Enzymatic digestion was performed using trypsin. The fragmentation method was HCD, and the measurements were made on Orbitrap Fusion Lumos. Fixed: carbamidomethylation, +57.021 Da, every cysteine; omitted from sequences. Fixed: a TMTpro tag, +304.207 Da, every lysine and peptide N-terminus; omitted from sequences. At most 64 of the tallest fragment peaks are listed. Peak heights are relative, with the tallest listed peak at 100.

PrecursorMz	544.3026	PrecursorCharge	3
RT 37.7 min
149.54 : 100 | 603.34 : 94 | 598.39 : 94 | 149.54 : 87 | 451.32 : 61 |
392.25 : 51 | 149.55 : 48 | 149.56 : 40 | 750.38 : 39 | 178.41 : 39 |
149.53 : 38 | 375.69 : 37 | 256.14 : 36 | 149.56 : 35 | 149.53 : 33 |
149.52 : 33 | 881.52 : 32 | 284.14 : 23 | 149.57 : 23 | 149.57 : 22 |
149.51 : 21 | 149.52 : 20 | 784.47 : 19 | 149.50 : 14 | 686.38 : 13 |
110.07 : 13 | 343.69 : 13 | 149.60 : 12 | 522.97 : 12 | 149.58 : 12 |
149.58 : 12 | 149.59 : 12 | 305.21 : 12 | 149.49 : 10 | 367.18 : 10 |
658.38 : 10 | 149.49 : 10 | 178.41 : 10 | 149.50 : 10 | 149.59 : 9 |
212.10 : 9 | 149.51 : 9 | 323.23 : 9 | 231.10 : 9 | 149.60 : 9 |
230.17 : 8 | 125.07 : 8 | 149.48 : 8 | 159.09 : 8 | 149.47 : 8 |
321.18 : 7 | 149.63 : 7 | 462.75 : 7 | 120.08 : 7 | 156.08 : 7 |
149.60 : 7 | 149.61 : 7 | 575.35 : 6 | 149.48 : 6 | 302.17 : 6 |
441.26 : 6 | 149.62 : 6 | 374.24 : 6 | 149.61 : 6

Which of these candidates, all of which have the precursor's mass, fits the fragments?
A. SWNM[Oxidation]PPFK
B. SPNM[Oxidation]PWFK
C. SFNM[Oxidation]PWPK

SPNM[Oxidation]PWFK, listed as B.

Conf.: confident, 99%
Annotation: 120.08 -> immonium F, 159.09 -> immonium W, 305.21 -> tag ion, 392.25 -> b1, 441.26 -> y4++, 451.32 -> y1, 522.97 -> precursor-CH4SO+++, 575.35 -> a3, 598.39 -> y2, 603.34 -> b3, 686.38 -> b4-CH4SO, 750.38 -> b4, 784.47 -> y3, 881.52 -> y4